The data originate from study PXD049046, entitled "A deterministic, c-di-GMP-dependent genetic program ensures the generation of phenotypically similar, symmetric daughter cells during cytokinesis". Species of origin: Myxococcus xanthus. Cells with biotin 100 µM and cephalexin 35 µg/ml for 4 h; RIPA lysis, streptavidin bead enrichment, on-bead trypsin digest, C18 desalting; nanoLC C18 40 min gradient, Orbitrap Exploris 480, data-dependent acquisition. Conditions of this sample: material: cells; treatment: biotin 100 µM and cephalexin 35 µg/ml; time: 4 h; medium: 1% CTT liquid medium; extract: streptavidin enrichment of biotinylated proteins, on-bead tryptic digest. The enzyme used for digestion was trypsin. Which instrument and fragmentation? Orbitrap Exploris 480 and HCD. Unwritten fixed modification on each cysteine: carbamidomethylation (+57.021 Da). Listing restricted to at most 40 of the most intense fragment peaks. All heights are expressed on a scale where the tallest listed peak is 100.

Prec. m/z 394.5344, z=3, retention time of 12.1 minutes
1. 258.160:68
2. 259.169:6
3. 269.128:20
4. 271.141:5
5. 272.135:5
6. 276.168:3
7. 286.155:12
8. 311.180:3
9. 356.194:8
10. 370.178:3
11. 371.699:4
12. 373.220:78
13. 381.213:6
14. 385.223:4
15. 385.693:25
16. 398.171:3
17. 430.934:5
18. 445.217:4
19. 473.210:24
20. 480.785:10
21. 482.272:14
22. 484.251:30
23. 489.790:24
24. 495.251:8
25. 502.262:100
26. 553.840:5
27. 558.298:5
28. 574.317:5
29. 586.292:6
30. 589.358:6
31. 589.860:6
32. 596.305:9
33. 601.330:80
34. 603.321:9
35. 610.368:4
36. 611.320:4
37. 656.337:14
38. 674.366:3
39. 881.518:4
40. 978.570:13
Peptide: DRSNLTNFSK (fairly confident)
Monoisotopic mass: 1180.5836 Da | Mass error: -1.9 ppm | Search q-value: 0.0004 | Measured neutral mass: 1180.581 Da
Marked peaks:
381.213  y3
495.251  y4
596.305  y5
356.194  y9^3
272.135  b2
473.210  b4
586.292  b5
445.217  a4
558.298  a5